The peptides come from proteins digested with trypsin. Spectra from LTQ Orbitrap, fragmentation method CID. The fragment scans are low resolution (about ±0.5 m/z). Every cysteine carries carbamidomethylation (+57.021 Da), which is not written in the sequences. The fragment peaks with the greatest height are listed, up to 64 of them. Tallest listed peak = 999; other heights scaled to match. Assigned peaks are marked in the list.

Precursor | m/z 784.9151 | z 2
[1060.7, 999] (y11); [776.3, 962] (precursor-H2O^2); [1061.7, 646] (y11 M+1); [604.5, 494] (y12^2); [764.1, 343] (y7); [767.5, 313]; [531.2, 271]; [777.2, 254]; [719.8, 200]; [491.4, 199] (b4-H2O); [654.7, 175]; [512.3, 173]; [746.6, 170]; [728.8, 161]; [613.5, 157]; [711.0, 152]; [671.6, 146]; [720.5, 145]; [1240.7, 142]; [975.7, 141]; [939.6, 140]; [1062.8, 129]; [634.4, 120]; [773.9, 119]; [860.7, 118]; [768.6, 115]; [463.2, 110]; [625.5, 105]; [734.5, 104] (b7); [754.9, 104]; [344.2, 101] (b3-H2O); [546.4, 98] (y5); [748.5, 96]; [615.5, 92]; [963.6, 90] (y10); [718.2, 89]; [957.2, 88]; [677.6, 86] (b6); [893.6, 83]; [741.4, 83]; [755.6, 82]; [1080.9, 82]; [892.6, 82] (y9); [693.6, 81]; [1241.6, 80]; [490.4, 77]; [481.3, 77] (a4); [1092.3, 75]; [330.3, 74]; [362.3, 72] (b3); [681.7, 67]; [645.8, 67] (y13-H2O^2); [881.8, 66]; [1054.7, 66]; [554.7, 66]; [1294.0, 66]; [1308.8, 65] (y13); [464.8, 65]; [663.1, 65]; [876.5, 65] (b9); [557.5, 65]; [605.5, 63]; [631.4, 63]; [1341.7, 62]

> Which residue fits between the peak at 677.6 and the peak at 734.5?
That is a gap of 56.9, so it matches glycine (G) (residue mass 57.0).

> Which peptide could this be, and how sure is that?
LFTFPAGAAFGSVQR (secure)

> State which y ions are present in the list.
y5, y7, y9, y10, y11, y12 and y13.

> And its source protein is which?
Leucine-binding protein domain-containing protein (ACA1_109120, L8GCL7), residues 106 to 120.

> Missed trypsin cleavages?
None were missed.

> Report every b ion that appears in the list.
b3, b6, b7 and b9.